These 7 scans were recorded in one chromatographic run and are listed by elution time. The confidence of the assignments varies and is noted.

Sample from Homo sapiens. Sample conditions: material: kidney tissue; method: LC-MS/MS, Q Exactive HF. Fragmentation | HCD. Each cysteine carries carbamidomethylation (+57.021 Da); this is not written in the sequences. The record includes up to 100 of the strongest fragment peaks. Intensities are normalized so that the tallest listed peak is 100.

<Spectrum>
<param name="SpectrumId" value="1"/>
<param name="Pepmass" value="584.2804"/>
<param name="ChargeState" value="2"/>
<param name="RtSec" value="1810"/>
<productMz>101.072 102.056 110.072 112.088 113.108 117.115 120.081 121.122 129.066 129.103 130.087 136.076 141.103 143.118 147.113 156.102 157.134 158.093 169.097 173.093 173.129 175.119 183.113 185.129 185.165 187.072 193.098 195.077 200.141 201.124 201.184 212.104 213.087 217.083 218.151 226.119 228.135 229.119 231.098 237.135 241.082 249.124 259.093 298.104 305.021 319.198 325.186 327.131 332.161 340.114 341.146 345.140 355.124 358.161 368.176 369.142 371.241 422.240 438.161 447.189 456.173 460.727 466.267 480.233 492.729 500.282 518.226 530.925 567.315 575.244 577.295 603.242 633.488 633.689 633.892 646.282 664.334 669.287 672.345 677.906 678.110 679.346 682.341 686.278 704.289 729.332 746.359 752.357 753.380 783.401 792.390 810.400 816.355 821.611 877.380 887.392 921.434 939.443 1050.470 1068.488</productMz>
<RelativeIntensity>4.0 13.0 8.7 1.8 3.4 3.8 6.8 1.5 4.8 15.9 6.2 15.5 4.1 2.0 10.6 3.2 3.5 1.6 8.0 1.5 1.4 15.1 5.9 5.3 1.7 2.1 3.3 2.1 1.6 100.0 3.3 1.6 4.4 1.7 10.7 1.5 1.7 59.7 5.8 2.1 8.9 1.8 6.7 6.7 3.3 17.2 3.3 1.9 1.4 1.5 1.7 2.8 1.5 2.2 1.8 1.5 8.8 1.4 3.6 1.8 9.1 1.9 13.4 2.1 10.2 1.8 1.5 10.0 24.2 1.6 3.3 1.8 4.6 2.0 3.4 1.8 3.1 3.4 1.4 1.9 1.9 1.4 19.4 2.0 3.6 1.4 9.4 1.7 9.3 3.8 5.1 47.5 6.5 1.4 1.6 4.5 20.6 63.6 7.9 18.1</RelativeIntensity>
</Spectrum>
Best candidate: VEEGADTFTAK
Probability correct: 99%
Next best: none
Mods: none | Explained intensity: 68% | Cleavages seen: 10 of 10
Marked peaks: 101.07 = int. GA-CO, 102.06 = immonium E, 120.08 = immonium F, 129.07 = int. GA, 129.10 = y1-H2O+, 130.09 = y1-NH3+, 147.11 = y1+, 173.09 = int. TA, 187.07 = int. EG, 200.14 = y2-H2O+, 201.12 = a2+, 217.08 = int. DT, 218.15 = y2+, 229.12 = b2+, 231.10 = int. EE-CO, 241.08 = int. EE-H2O, 249.12 = int. TF, 259.09 = int. EE, 319.20 = y3+, 345.14 = int. GADT, 358.16 = b3+, 466.27 = y4+, 567.32 = y5+, 664.33 = y6-H2O+, 682.34 = y6+, 753.38 = y7+, 792.39 = y8-H2O+, 810.40 = y8+, 921.43 = y9-H2O+, 939.44 = y9+, 1050.47 = y10-H2O+, 1068.49 = y10+

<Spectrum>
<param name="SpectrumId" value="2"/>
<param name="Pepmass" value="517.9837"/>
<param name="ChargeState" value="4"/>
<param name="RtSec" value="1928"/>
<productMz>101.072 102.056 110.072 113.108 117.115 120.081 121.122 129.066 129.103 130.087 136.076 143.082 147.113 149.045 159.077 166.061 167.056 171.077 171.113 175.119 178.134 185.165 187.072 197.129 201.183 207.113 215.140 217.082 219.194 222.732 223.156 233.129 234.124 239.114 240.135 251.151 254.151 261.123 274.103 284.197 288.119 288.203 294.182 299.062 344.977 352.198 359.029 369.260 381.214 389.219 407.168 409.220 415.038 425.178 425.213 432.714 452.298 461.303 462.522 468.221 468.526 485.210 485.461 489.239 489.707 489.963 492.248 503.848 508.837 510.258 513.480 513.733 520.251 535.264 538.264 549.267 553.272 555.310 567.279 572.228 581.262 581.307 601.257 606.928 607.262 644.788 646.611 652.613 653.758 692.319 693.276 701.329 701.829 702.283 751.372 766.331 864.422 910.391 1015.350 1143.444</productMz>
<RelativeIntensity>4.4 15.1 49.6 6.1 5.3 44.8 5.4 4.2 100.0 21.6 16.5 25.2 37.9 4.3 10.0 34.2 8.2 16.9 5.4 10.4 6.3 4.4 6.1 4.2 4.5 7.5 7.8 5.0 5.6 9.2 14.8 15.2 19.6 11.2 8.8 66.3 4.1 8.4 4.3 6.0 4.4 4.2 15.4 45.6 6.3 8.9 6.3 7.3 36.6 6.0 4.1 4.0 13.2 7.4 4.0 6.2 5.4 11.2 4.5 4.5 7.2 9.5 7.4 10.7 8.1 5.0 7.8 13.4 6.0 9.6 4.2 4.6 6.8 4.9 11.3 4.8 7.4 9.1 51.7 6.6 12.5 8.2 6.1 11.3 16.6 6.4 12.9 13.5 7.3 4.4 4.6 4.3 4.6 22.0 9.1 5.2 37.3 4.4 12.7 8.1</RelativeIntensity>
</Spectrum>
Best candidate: IHTGEKPYQCN(deam)ACGKGFT
Probability correct: 55%
Next best: IHTGEKPYQ(deam)CNACGKGFT - 35%
The peaks do not settle the modification site.
Marked peaks for the first candidate: 101.07 = immonium Q, 102.06 = y1-H2O+, 110.07 = immonium H, 120.08 = immonium F, 136.08 = immonium Y, 223.16 = a2+, 251.15 = b2+, 288.12 = int. TGE, 352.20 = b3+, 409.22 = b4+, 425.18 = int. HTGE, 492.25 = y5-NH3+, 513.48 = parent-H2O++++, 513.73 = parent-NH3++++, 520.25 = b5-H2O+, 538.26 = b5+, 572.23 = y10++, 606.93 = y16+++, 607.26 = y16+++ M+1, 652.61 = y17+++, 653.76 = y11++, 693.28 = y12-H2O++, 702.28 = y12++, 766.33 = y13++, 1143.44 = y10+

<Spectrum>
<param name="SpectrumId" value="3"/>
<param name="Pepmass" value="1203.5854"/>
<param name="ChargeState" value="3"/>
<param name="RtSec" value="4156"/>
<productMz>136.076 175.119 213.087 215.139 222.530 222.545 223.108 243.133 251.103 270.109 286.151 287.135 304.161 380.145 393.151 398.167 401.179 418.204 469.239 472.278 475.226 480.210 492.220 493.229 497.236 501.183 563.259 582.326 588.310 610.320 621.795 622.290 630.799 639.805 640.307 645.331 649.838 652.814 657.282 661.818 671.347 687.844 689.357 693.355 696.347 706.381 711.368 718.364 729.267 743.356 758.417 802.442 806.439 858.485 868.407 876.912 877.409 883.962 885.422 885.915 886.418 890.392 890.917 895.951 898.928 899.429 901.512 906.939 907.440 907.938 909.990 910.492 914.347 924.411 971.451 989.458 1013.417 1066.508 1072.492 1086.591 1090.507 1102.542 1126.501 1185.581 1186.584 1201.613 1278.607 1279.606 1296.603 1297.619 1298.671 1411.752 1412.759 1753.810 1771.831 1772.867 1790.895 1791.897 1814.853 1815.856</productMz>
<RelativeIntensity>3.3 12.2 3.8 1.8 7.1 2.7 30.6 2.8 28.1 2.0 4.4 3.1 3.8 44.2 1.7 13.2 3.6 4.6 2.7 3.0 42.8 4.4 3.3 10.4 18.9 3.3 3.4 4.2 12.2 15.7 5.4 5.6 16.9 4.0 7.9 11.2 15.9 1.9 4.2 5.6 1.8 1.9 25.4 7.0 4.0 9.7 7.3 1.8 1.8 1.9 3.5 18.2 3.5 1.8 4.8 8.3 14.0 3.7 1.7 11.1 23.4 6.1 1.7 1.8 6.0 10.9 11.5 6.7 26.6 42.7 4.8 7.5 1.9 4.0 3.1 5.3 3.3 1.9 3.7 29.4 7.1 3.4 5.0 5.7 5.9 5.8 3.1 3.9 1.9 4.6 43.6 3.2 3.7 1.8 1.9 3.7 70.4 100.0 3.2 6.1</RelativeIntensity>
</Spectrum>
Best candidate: (ac)-FEQEMVRAAASSSPERSYELPDGQVITIGNER
Probability correct: 90%
Next best: none
Mods: acetylation on the N-terminus | Explained intensity: 54% | Cleavages seen: 13 of 31
Marked peaks: 136.08 = immonium Y, 175.12 = y1+, 270.11 = int. PDG, 286.15 = y2-H2O+, 287.14 = y2-NH3+, 304.16 = y2+, 380.15 = int. SYE, 398.17 = int. PDGQ, 401.18 = y3-NH3+, 418.20 = y3+, 475.23 = y4+, 493.23 = int. SYEL, 497.24 = int. PDGQV, 588.31 = y5+, 610.32 = int. PDGQVI, 649.84 = y12++, 671.35 = y6-H2O+, 689.36 = y6+, 706.38 = y13++, 802.44 = y7+, 895.95 = y16++, 901.51 = y8+, 1086.59 = y10+, 1201.61 = y11+, 1298.67 = y12+, 1411.75 = y13+, 1412.76 = y13+ M+1, 1772.87 = y16-H2O+, 1790.90 = y16+, 1791.90 = y16+ M+1

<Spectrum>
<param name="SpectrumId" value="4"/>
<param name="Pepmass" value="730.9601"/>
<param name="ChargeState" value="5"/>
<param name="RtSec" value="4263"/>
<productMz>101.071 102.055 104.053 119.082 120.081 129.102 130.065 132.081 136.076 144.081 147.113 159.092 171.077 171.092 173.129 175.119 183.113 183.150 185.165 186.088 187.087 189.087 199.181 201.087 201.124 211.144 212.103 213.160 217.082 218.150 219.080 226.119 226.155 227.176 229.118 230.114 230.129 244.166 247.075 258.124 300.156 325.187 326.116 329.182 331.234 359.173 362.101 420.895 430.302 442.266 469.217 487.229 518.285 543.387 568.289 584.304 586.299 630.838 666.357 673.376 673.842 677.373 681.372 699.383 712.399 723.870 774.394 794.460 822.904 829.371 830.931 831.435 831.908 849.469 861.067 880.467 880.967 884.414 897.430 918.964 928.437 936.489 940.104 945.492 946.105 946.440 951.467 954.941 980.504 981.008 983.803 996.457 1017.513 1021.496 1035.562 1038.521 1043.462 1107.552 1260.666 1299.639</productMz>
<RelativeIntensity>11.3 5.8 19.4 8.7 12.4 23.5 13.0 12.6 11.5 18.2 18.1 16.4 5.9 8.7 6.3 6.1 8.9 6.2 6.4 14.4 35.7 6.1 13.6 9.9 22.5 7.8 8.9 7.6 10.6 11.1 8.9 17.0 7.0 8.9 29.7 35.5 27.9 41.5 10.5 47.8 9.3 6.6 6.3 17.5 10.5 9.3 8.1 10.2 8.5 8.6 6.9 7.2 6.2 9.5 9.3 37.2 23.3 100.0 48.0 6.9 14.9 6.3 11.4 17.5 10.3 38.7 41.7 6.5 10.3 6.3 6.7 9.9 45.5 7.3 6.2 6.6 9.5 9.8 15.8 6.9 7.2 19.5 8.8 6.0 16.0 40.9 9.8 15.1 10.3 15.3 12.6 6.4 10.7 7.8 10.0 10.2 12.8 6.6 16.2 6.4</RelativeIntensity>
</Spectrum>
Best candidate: AEQVASFQEEKSKLDAEVSKWDDSGN(deam)DIIVLAK
Probability correct: 90%
Next best: none
Mods: deamidation on N26 | Explained intensity: 29% | Cleavages seen: 14 of 32
Marked peaks: 101.07 = immonium Q, 102.06 = immonium E, 120.08 = immonium F, 129.10 = y1-H2O+, 147.11 = y1+, 159.09 = immonium W, 201.09 = b2+, 201.12 = y2-NH3+, 218.15 = y2+, 331.23 = y3+, 430.30 = y4+, 543.39 = y5+, 568.29 = b6-H2O+, 586.30 = b6+, 630.84 = y12++, 723.87 = y13++, 822.90 = y15-NH3++, 831.44 = y15++, 880.97 = y16++, 936.49 = y17-H2O++, 945.49 = y17++, 981.01 = y18++, 1038.52 = y19++, 1107.55 = b30+++, 1260.67 = y12+

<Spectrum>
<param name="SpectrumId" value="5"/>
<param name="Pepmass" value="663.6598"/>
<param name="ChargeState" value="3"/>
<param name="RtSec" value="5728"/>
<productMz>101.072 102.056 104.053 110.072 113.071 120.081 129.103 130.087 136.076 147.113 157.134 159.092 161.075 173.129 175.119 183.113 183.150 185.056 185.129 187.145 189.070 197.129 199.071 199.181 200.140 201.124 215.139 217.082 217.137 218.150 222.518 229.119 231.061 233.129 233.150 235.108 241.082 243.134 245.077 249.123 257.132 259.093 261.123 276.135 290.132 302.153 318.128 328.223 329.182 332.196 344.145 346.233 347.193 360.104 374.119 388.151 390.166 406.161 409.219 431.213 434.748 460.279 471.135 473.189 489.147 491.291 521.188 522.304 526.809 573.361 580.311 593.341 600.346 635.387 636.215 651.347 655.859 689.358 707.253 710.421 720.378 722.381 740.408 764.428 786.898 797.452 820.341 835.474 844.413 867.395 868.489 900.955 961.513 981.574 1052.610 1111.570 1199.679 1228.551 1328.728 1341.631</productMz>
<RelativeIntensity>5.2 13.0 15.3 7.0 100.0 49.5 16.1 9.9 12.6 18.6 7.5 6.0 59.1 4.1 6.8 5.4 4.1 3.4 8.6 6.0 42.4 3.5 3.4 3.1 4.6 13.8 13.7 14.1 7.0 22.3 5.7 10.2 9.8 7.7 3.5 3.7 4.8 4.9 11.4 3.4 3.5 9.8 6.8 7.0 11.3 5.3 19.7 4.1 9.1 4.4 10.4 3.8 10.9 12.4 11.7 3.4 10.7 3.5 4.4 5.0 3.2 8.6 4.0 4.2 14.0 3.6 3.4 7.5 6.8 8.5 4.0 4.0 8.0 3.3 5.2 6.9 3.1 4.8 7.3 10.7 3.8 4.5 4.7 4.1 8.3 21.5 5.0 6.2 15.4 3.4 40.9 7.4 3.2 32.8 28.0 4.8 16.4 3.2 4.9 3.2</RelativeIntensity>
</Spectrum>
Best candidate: GMLDDEEFALASHLIEAK
Probability correct: 99%
Next best: none
Mods: none | Explained intensity: 66% | Cleavages seen: 15 of 17
Marked peaks: 102.06 = immonium E, 104.05 = immonium M, 110.07 = immonium H, 120.08 = immonium F, 129.10 = y1-H2O+, 130.09 = y1-NH3+, 147.11 = y1+, 157.13 = int. AL-CO, 161.08 = a2+, 185.13 = int. AL, 189.07 = b2+, 200.14 = y2-H2O+, 201.12 = y2-NH3+, 215.14 = int. IE-CO, 217.08 = int. DE-CO, 218.15 = y2+, 229.12 = int. LD, 231.06 = int. DD, 241.08 = int. EE-H2O, 243.13 = int. IE, 245.08 = int. DE, 259.09 = int. EE, 302.15 = b3+, 329.18 = y3-H2O+, 332.20 = int. FAL, 344.15 = int. LDD, 347.19 = y3+, 360.10 = int. DDE, 374.12 = int. DEE, 388.15 = int. EEF-H2O, 406.16 = int. EEF, 409.22 = int. LASH, 434.75 = y8++, 460.28 = y4+, 473.19 = int. LDDE, 489.15 = int. DDEE, 491.29 = y9++, 521.19 = int. DEEF, 526.81 = y10++, 573.36 = y5+, 600.35 = y11++, 655.86 = y12-H2O++, 710.42 = y6+, 720.38 = y13-H2O++, 786.90 = y14++, 797.45 = y7+, 844.41 = y15++, 868.49 = y8+, 900.96 = y16++, 981.57 = y9+, 1052.61 = y10+, 1199.68 = y11+, 1328.73 = y12+

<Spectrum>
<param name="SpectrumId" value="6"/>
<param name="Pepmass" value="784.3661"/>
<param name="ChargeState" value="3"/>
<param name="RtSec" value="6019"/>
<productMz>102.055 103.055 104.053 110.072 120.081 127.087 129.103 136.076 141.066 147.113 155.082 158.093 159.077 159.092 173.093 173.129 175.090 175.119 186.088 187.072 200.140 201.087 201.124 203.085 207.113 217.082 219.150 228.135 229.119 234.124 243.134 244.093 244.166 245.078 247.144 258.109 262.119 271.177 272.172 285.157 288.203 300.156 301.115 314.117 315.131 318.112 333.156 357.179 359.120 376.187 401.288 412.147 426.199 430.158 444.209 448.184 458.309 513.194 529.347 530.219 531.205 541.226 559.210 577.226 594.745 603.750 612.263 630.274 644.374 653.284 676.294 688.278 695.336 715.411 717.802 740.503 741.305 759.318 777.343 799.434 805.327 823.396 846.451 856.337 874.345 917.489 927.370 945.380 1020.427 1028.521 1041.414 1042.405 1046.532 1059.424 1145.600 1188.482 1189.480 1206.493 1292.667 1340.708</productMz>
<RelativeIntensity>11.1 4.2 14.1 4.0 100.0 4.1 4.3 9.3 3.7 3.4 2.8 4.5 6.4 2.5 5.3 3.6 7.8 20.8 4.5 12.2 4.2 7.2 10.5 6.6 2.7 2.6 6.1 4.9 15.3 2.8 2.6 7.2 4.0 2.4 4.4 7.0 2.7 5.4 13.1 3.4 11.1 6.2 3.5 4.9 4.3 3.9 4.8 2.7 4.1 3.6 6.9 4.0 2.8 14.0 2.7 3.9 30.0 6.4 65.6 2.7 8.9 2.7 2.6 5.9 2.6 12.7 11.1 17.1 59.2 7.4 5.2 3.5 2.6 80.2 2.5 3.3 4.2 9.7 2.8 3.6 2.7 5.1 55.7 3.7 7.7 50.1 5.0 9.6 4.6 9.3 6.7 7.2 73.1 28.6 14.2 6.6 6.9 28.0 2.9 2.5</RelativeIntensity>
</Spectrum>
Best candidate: ADAGDTVEDANFVEAMADAGILR
Probability correct: 99%
Next best: none
Mods: none | Explained intensity: 86% | Cleavages seen: 21 of 22
Marked peaks: 102.06 = immonium E, 104.05 = immonium M, 120.08 = immonium F, 158.09 = y1-NH3+, 159.08 = a2+, 173.09 = int. EA-CO, 173.13 = int. TV-CO, 175.09 = int. AM-CO, 175.12 = y1+, 186.09 = int. AN, 187.07 = b2+, 201.09 = int. EA, 201.12 = int. TV, 203.09 = int. AM, 217.08 = int. DT, 219.15 = int. FV-CO, 229.12 = int. VE, 234.12 = int. NF-CO, 244.09 = int. DAG, 245.08 = int. ED, 247.14 = int. FV, 258.11 = b3+, 262.12 = int. NF, 271.18 = y2-NH3+, 288.20 = y2+, 300.16 = int. VEA, 301.12 = int. DAN, 315.13 = b4+, 318.11 = int. MAD, 333.16 = int. ANF, 357.18 = int. DAGI, 359.12 = int. DAGD, 376.19 = int. FVE, 401.29 = y3+, 412.15 = b5-H2O+, 430.16 = b5+, 448.18 = int. DANF, 458.31 = y4+, 513.19 = b6-H2O+, 529.35 = y5+, 531.21 = b6+, 612.26 = b7-H2O+, 630.27 = b7+, 644.37 = y6+, 715.41 = y7+, 741.31 = b8-H2O+, 759.32 = b8+, 846.45 = y8+, 856.34 = b9-H2O+, 874.35 = b9+, 917.49 = y9+, 927.37 = b10-H2O+, 945.38 = b10+, 1028.52 = y10-H2O+, 1041.41 = b11-H2O+, 1042.41 = b11-NH3+, 1046.53 = y10+, 1059.42 = b11+, 1145.60 = y11+, 1188.48 = b12-H2O+, 1189.48 = b12-H2O+ M+1, 1206.49 = b12+, 1292.67 = y12+

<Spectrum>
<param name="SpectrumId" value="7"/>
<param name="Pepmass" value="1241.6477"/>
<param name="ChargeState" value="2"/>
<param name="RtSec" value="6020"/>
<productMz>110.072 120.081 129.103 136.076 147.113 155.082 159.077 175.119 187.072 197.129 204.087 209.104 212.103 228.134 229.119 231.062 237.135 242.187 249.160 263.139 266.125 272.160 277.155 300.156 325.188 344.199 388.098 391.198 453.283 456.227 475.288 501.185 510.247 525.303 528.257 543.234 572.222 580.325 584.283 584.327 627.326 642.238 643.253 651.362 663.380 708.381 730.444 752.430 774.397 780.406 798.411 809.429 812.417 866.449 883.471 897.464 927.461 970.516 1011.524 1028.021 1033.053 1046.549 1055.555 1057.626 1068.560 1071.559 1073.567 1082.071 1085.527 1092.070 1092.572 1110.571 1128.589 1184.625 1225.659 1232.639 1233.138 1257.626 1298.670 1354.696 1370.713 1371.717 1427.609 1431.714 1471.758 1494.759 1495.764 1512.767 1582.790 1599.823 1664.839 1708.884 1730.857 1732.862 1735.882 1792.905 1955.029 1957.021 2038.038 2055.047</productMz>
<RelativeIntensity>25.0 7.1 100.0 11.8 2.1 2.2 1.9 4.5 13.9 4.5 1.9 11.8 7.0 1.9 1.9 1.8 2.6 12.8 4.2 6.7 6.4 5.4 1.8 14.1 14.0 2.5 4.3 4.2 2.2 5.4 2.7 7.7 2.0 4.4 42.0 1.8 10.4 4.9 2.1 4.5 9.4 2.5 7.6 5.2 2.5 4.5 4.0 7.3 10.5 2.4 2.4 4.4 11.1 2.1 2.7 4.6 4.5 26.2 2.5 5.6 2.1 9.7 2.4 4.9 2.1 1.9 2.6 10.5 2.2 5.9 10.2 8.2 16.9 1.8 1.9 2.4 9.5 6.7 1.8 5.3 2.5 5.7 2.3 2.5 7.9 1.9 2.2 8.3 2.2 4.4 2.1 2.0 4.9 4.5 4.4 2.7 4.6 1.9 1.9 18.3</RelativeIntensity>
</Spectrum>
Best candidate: DAIKPNLMQTLEGTPVFVHAGPF
Probability correct: 99%
Next best: none
Mods: none | Explained intensity: 62% | Cleavages seen: 18 of 22
Marked peaks: 110.07 = immonium H, 120.08 = immonium F, 155.08 = int. GP, 159.08 = a2+, 187.07 = b2+, 197.13 = int. PV, 209.10 = int. HA, 212.10 = int. PN, 228.13 = int. NL, 237.14 = int. VH, 242.19 = int. IK, 263.14 = y2+, 266.13 = int. HAG, 272.16 = a3+, 300.16 = b3+, 325.19 = int. PNL, 344.20 = int. PVF, 391.20 = y4+, 453.28 = int. IKPN, 456.23 = int. PNLM, 525.30 = b5+, 528.26 = y5+, 580.33 = int. PVFVH, 584.28 = int. PNLMQ, 627.33 = y6+, 651.36 = int. PVFVHA, 752.43 = b7+, 774.40 = y7+, 866.45 = b8-NH3+, 883.47 = b8+, 970.52 = y9+, 1011.52 = b9+, 1028.02 = y19++, 1046.55 = b19++, 1071.56 = y10+, 1082.07 = b20++, 1092.07 = y20++, 1092.57 = y20++ M+1, 1110.57 = b21++, 1128.59 = y11+, 1225.66 = b11+, 1232.64 = parent-H2O++, 1233.14 = parent-NH3++, 1257.63 = y12+, 1354.70 = b12+, 1370.71 = y13+, 1471.76 = y14+, 1494.76 = b14-H2O+, 1495.76 = b14-H2O+ M+1, 1512.77 = b14+, 1582.79 = y15-NH3+, 1599.82 = y15+, 1708.88 = b16+, 1730.86 = y16+, 1955.03 = b18+, 2055.05 = y19+